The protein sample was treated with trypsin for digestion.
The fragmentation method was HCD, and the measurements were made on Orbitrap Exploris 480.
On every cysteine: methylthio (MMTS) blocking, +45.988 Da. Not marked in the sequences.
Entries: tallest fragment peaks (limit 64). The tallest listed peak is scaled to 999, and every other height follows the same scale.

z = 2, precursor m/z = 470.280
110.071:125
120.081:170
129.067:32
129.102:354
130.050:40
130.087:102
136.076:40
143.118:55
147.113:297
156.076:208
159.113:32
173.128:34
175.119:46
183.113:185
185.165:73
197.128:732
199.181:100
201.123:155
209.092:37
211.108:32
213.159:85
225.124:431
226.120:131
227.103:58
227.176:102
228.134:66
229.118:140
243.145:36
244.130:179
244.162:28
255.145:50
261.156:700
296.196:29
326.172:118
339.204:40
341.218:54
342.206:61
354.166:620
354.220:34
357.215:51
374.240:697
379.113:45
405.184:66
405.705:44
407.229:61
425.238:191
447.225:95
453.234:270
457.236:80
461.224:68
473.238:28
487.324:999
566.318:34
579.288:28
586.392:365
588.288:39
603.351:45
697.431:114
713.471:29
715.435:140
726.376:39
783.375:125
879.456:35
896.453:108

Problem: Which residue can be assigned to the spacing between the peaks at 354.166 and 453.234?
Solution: For a gap of 99.068, the match is valine (V), with residue mass 99.068.

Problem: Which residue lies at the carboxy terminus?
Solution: The residue is lysine (K).

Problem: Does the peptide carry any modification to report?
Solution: Yes, the peptide is modified: cyclisation to pyroglutamate on the N-terminus.

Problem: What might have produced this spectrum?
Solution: (-17.03)-QLEVILNK
Match probability: 0.98
Other possibilities: none close

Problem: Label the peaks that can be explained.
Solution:
487.324 y(4)
197.128 a(2)
261.156 y(2)
374.240 y(3)
354.166 b(3)
225.124 b(2)
586.392 y(5)
129.102 y(1)-H2O
147.113 y(1)
453.234 b(4)
425.238 a(4)
244.130 y(2)-NH3
201.123 int. EV-CO
715.435 y(6)
229.118 int. EV
326.172 a(3)
697.431 y(6)-H2O
130.087 y(1)-NH3
227.176 int. IL
199.181 int. IL-CO
213.159 int. VI
185.165 int. VI-CO
228.134 int. LN
341.218 int. ILN
357.215 y(3)-NH3
243.145 y(2)-H2O
566.318 b(5)
211.108 int. EV-H2O
244.162 y(4)^2